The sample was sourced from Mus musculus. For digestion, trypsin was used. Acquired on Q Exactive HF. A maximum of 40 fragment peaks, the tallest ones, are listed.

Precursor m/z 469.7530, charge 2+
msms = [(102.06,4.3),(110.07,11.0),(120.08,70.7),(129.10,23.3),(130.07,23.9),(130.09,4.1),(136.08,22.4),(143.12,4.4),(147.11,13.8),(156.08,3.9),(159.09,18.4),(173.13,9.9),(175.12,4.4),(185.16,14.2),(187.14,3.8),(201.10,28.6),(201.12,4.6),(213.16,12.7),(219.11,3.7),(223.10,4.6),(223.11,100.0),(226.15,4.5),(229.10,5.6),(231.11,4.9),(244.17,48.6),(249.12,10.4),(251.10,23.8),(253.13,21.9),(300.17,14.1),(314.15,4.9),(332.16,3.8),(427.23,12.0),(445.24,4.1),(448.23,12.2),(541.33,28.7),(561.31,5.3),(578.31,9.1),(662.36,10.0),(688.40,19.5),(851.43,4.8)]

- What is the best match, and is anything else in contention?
  SYFPSIPK - 0.99

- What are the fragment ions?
  m/z 223.11: a2
m/z 120.08: imm F
m/z 244.17: y2
m/z 541.33: y5
m/z 251.10: b2
m/z 129.10: y1-H2O
m/z 136.08: imm Y
m/z 688.40: y6
m/z 147.11: y1
m/z 173.13: internal SI-CO
m/z 314.15: internal FPS-H2O
m/z 201.12: internal SI
m/z 226.15: y2-H2O
m/z 445.24: internal FPSI
m/z 130.09: y1-NH3
m/z 332.16: internal FPS

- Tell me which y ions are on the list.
  y1, y2, y5 and y6.